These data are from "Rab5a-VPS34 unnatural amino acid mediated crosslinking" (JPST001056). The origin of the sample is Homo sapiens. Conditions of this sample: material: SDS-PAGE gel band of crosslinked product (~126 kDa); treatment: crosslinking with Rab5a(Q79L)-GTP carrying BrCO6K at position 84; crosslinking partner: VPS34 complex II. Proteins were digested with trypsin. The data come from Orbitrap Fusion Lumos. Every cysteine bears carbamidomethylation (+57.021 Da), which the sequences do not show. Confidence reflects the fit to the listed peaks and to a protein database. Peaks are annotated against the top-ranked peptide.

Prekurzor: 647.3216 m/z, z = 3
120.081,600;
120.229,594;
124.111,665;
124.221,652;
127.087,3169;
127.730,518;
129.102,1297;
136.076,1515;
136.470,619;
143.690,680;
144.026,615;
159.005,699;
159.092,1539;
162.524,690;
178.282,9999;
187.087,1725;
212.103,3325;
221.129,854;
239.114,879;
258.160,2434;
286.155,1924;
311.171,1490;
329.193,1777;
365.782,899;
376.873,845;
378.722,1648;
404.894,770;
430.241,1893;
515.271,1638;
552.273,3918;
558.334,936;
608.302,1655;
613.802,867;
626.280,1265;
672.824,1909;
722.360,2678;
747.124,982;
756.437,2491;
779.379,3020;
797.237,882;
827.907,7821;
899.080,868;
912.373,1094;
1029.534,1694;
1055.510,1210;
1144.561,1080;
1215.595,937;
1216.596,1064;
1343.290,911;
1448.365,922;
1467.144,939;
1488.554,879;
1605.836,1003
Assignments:
immonium W 159.092
internal PN 212.103
a2+ 258.160
b2+ 286.155
internal PNV 311.171
y3+ 329.193
y7++ 378.722
y4+ 430.241
y10++ 515.271
y16+++ 552.273
y5+ 558.334
y12++ 608.302
internal PNVEAD 626.280
y13++ 672.824
y14++ 722.360
y7+ 756.437
y15++ 779.379
y16++ 827.907
y10+ 1029.534
y11+ 1144.561
y12+ 1215.595
y12+ isotope 1216.596
Best candidate: VWPNVEADGSEPTKTPGR (prob. 0.99)
Modifications: none; Explained intensity: 55%; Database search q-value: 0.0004; Observed mass: 1938.943 Da; Order not fixed by the main ion series: V1-W2, G9-E11, P12-T13, P16-R18